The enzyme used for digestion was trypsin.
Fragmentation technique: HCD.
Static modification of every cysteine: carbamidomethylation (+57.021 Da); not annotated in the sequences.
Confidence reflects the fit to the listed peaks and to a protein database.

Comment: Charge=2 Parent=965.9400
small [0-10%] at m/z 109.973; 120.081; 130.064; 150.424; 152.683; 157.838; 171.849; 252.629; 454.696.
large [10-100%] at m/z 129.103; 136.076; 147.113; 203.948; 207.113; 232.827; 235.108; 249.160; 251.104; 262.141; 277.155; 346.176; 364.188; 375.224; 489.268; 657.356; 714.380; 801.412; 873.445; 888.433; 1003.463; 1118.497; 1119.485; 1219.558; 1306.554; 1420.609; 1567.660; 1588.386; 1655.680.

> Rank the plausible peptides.
IYSFNSTN[+0.9840]DSSGPANLDK - 99%

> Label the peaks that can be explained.
147.113 is y(1) +K | 262.141 is y(2) +D | 375.224 is y(3) +L | 489.268 is y(4) +N | 657.356 is y(6) +PA | 714.380 is y(7) +G | 801.412 is y(8) +S | 888.433 is y(9) +S | 1003.463 is y(10) +D | 1118.497 is y(11) +N[+0.9840] | 1219.558 is y(12) +T | 1420.609 is y(14) +NS | 277.155 is b(2) +IY | 364.188 is b(3) +S | 129.103 is y(1)-H2O | 346.176 is b(3)-H2O | 249.160 is a(2) | 207.113 is internal SF-CO | 235.108 is internal SF | 251.104 is internal YS | 120.081 is Imm-F | 136.076 is Imm-Y

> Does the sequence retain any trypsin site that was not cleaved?
No site was missed.

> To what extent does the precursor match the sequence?
Taking 965.9369 as the calculated m/z, the error equals +3.2 ppm.